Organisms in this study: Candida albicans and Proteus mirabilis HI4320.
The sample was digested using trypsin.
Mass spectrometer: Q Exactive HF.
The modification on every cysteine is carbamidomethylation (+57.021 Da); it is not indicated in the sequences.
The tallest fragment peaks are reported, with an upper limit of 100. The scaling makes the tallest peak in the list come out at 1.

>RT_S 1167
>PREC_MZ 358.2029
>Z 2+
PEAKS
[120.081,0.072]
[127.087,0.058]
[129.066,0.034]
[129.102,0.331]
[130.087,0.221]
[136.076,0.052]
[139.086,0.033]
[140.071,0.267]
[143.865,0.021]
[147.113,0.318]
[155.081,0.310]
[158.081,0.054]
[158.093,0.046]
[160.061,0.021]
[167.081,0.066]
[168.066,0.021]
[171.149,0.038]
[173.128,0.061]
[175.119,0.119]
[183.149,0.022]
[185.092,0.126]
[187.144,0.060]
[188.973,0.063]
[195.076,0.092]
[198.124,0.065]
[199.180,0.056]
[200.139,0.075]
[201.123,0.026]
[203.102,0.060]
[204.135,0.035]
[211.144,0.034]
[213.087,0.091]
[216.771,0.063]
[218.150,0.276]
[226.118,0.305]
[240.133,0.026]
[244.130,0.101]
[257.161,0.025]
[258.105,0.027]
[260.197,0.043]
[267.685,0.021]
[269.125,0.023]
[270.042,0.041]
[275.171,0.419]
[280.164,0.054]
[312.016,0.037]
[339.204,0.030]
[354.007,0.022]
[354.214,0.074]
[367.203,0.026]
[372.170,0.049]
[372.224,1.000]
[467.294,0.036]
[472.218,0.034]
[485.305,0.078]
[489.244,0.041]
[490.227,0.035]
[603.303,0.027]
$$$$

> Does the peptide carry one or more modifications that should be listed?
The answer is no.

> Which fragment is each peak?
127.09 [PG-CO internal]; 129.07 [GA internal]; 129.10 [y1-H2O]; 130.09 [y1-NH3]; 147.11 [y1]; 155.08 [PG internal]; 183.15 [LP-CO internal]; 200.14 [y2-H2O]; 201.12 [y2-NH3]; 203.10 [a2]; 211.14 [LP internal]; 213.09 [b2-H2O]; 218.15 [y2]; 226.12 [PGA internal]; 257.16 [y3-H2O]; 275.17 [y3]; 339.20 [LPGA internal]; 354.21 [y4-H2O]; 372.22 [y4]; 485.31 [y5]

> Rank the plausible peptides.
* ETLPGAK (prob. 98%)

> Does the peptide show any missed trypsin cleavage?
None.

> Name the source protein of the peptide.
C4-dicarboxylate transporter (dcuA, B4EXE6, Proteus mirabilis), residues 226 to 232.